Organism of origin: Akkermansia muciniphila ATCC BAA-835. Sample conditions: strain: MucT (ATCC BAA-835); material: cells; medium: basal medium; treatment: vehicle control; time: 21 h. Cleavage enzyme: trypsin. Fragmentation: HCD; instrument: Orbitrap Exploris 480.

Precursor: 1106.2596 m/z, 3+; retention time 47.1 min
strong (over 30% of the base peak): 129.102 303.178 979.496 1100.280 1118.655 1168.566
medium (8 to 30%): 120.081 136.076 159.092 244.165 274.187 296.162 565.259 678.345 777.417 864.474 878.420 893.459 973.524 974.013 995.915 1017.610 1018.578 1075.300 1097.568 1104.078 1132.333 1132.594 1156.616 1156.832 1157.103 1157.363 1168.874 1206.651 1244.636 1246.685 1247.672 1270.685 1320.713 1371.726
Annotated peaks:
- 244.165: y2
- 1017.610: y9
- 1118.655: y10
- 973.524: y18(2+)
- 1097.568: y20(2+)
- 1206.651: y22(2+)
- 565.259: b5
- 678.345: b6
- 777.417: b7
- 1270.685: b11
- 1371.726: b12
- 979.496: b18(2+)
- 129.102: y1-18
- 864.474: y16-18(2+)
- 120.081: immonium F
- 136.076: immonium Y
Proposed peptide: SYKADIVKFAFTPCLASDIQTGVQLFTKPK
Confidence: 0.90
Mods: none; Elemental formula: C154H242N36O43S; Calculated mass: 3315.7577 Da; Mass error: -0.2 ppm; Share of listed intensity explained: 41%; Cleavages seen: 11 of 29; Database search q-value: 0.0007; Source protein: 3-dehydroquinate dehydratase (Amuc_1495, B2UL44); Protein positions: 148-177; Species: Akkermansia muciniphila; Residues whose order the peaks leave open: S1-D5, F9-A10, P13-D18, I19-Q20, G22-K28, P29-K30